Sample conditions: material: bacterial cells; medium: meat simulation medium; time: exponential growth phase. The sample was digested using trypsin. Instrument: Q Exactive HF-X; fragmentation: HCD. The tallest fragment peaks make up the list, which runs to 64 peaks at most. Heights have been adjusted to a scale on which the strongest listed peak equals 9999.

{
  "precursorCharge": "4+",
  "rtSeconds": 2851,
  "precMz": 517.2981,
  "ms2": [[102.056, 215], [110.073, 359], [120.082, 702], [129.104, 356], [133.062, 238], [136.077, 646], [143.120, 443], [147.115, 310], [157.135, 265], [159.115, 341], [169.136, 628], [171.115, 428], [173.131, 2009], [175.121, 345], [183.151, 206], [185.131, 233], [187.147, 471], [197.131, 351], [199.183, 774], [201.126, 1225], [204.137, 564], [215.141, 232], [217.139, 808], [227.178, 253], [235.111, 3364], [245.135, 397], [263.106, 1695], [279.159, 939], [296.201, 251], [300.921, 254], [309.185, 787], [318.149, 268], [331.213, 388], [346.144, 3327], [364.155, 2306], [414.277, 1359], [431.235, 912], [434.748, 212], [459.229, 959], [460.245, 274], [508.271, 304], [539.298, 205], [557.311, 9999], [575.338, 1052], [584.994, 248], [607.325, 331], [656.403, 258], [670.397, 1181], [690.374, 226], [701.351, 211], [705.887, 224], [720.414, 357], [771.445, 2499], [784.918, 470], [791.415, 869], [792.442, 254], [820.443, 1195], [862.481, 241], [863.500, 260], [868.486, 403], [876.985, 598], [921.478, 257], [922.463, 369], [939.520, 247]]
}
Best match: LSIIANQIHHAPDLEPLGK (confidence 99%)
Modifications: none | Molecular formula: C93H152N26O27 | Monoisotopic mass: 2065.1320 Da | Mass error: +15.1 ppm | Matched intensity: 21% | Bond coverage: 12 of 18 | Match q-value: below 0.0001 | Protein: DNA polymerase III subunit alpha (KII88_07805, A0AB35G178) | Species: Leuconostoc gelidum | Stretches of unproven order: L1-S2, N6-I8, P12-D13, L14-E15
Peak annotations:
mz,ion
147.115,y1
204.137,y2
159.115,y3^2+
414.277,y4
656.403,y6
868.486,y8
434.748,y8^2+
939.520,y9
607.325,y11^2+
784.918,y14^2+
820.443,y15^2+
876.985,y16^2+
584.994,y16^3+
201.126,b2
705.887,b13^2+
129.104,y1-H2O
296.201,b3-H2O
173.131,a2
102.056,Imm-E
110.073,Imm-H
Another precursor seems to contribute: DFTIPEGVR, charge 2, m/z 517.28; its peaks: y1 175.121, b2 263.106, y3 331.213, b3 364.155, y5 557.311, y6 670.397, y7 771.445